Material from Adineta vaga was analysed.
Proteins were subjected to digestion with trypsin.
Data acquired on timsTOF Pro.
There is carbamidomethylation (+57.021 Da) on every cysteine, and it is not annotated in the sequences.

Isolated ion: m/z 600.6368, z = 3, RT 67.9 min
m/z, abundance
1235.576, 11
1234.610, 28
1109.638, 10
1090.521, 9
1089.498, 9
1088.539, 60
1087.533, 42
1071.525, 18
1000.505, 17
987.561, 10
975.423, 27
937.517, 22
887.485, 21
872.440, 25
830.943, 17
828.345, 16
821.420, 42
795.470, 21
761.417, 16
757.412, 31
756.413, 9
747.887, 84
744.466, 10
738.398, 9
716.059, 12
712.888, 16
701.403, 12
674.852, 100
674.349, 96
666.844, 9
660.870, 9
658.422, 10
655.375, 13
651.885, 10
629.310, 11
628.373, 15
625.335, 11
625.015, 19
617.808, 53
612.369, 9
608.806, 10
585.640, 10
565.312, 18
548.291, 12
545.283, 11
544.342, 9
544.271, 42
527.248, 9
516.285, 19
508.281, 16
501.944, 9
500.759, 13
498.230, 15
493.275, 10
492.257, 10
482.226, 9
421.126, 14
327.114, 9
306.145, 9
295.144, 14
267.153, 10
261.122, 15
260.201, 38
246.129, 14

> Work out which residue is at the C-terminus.
Lysine (K)

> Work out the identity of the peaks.
260.201 y2 +IK
628.373 y5 +RPD
757.412 y6 +E
872.440 y7 +D
1000.505 y8 +Q
500.759 y8++
1087.533 y9 +S
544.271 y9++
1234.610 y10 +F
617.808 y10++
674.349 y11++ +L
747.887 y12++ +F
821.420 y13++ +F
306.145 b3 +SAF
608.806 y10-H2O++
548.291 b5-H2O
295.144 internal FF
498.230 internal DERP
674.852 y11++ isotope

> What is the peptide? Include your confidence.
{"SAFFLFSQDERPDIK": 0.99}

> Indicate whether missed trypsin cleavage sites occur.
No missed sites.

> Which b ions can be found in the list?
b3.

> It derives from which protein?
HMG box domain-containing protein (EDS130_LOCUS578, A0A813MGG2, Adineta ricciae), residues 24 to 38 (not unique: other genes encoding it, 9).

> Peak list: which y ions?
y2, y5, y6, y7, y8, y9, y10, y11, y12 and y13.